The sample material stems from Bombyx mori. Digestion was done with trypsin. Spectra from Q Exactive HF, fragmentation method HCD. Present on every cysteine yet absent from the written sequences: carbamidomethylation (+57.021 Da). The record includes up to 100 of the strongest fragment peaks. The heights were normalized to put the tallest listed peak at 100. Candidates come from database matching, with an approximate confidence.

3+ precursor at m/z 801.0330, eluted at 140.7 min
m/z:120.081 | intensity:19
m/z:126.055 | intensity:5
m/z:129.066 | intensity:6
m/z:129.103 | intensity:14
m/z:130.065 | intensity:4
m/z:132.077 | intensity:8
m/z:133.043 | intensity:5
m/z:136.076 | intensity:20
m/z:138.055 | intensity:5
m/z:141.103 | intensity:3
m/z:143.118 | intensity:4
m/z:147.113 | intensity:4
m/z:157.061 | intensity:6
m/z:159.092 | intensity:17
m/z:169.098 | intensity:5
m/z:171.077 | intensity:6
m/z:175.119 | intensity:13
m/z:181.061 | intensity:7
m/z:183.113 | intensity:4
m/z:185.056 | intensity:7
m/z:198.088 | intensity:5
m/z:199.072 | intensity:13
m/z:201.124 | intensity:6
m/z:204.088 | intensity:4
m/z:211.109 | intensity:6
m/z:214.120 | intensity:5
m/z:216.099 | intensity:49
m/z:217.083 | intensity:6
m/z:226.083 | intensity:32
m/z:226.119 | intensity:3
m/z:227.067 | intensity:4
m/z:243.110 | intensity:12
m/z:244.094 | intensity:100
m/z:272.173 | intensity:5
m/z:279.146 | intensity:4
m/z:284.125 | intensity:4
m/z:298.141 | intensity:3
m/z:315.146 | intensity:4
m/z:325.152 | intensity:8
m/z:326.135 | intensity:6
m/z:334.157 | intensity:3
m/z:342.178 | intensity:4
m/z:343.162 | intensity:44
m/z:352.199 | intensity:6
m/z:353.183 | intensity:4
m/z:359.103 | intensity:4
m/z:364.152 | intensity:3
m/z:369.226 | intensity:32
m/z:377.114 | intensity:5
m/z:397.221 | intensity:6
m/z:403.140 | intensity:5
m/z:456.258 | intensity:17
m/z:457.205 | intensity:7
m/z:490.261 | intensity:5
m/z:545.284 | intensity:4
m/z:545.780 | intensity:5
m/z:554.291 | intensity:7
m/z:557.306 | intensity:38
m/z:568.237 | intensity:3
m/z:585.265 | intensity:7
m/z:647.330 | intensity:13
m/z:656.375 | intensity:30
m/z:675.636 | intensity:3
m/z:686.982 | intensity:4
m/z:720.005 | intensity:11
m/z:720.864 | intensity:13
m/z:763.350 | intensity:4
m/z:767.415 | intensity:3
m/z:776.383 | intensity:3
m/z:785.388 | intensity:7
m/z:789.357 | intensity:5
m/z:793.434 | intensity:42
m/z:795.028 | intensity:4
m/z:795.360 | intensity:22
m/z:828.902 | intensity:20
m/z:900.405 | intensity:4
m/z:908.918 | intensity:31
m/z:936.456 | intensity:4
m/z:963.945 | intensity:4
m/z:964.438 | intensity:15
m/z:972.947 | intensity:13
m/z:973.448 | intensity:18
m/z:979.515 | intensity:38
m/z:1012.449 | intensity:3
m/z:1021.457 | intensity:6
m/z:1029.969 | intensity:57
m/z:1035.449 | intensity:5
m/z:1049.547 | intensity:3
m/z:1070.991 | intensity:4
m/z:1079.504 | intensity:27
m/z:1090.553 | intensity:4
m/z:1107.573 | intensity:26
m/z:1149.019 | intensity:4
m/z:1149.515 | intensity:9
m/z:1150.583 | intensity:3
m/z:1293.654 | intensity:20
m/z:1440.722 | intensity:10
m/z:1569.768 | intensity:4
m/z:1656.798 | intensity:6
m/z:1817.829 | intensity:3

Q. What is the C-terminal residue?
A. That is arginine (R).

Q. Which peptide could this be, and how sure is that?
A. NEVNQCSEFWQWHVTSPPR
Reliability: 0.99
Alternatives: none

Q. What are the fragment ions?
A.
imm(F) 120.08
imm(C(cam)) 133.04
imm(W) 159.09
y1 175.12
internal VT-H2O 183.11
internal SE-H2O 199.07
internal VT 201.12
internal VN 214.12
a2 216.10
internal SE 217.08
b2-H2O 226.08
b2-NH3 227.07
internal NQ 243.11
b2 244.09
y2 272.17
internal WQ 315.15
b3-H2O 325.15
b3-NH3 326.14
internal FW 334.16
internal VNQ 342.18
b3 343.16
y3-NH3 352.20
internal CSE-H2O 359.10
internal SEF 364.15
y3 369.23
internal CSE 377.11
y7 2+ 397.22
internal NQC 403.14
y4 456.26
b4 457.21
y8 2+ 490.26
y9-H2O 2+ 545.28
y9-NH3 2+ 545.78
y9 2+ 554.29
y5 557.31
b5-NH3 568.24
b5 585.27
y10 2+ 647.33
y6 656.38
y16 3+ 686.98
y17 3+ 720.01
y11 2+ 720.86
y12-H2O 2+ 776.38
y12 2+ 785.39
y7 793.43
prec-H2O 3+ 795.03
prec-NH3 3+ 795.36
y13 2+ 828.90
y14-NH3 2+ 900.41
y14 2+ 908.92
y15-H2O 2+ 963.95
y15-NH3 2+ 964.44
y15 2+ 972.95
y15 2+ isotope 973.45
y8 979.52
y16-NH3 2+ 1021.46
y16 2+ 1029.97
y17-NH3 2+ 1070.99
y17 2+ 1079.50
y9-NH3 1090.55
y9 1107.57
y10 1293.65
y11 1440.72
y12 1569.77
y13 1656.80